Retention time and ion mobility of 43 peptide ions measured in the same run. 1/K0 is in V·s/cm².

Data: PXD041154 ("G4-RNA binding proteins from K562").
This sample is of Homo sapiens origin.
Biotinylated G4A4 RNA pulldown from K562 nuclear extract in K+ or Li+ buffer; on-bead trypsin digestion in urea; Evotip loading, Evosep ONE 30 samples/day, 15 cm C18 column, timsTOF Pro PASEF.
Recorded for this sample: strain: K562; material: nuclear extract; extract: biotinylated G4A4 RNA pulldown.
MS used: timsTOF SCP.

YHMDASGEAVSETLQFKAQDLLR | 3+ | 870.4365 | 32.8 min | 0.982
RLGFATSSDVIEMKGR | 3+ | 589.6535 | 21.1 min | 0.882
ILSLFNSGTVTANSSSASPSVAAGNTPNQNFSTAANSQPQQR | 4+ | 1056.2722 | 31.9 min | 1.186
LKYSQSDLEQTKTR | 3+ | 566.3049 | 13.0 min | 0.850
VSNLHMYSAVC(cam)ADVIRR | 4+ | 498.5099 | 22.8 min | 0.804
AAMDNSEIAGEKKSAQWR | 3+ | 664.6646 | 15.1 min | 0.910
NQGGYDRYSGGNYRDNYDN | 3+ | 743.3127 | 15.5 min | 0.868
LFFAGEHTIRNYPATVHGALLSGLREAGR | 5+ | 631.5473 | 30.0 min | 0.933
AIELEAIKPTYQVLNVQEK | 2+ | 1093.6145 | 30.4 min | 1.250
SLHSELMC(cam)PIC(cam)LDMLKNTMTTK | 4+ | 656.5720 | 34.2 min | 0.893
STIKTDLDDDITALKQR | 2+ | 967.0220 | 26.1 min | 1.141
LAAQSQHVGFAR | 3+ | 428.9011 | 13.5 min | 0.791
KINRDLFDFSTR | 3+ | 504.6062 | 24.0 min | 0.787
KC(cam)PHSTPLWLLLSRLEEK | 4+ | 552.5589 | 36.6 min | 0.835
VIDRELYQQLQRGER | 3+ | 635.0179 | 20.9 min | 0.878
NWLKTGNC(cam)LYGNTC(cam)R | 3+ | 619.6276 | 22.5 min | 0.819
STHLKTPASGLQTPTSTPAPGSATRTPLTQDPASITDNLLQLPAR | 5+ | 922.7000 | 31.4 min | 1.111
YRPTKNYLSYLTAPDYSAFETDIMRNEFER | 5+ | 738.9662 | 38.8 min | 0.982
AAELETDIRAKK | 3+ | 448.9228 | 11.9 min | 0.708
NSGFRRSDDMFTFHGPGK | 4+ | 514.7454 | 20.0 min | 0.794
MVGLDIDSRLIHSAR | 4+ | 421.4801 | 26.1 min | 0.744
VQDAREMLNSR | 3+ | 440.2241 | 15.5 min | 0.747
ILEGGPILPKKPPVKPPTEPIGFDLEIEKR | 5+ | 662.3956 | 28.2 min | 0.971
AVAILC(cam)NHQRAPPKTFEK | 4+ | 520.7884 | 14.5 min | 0.832
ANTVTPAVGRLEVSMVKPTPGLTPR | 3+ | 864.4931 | 26.4 min | 1.070
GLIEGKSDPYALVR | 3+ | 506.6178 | 23.6 min | 0.804
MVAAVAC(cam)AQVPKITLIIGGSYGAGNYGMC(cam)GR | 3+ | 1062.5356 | 37.3 min | 1.278
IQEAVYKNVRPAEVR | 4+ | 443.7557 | 15.1 min | 0.806
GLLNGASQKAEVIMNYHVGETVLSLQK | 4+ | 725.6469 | 34.6 min | 0.976
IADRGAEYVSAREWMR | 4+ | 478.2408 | 22.0 min | 0.779
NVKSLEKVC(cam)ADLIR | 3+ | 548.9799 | 22.3 min | 0.879
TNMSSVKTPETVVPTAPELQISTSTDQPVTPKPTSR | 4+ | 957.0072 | 25.9 min | 1.071
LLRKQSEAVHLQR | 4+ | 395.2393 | 9.9 min | 0.755
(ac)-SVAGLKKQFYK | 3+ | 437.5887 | 21.6 min | 0.727
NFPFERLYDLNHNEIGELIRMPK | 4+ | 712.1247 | 39.7 min | 0.931
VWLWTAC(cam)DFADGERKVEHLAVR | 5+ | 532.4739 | 34.5 min | 0.812
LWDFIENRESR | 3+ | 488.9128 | 28.7 min | 0.778
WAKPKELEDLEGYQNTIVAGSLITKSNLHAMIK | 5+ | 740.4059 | 34.8 min | 1.017
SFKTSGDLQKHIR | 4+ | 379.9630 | 11.5 min | 0.696
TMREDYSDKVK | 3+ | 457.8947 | 10.1 min | 0.732
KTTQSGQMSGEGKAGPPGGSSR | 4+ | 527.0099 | 7.1 min | 0.849
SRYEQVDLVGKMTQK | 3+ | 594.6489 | 19.3 min | 0.874
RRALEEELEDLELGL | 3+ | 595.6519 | 38.9 min | 0.779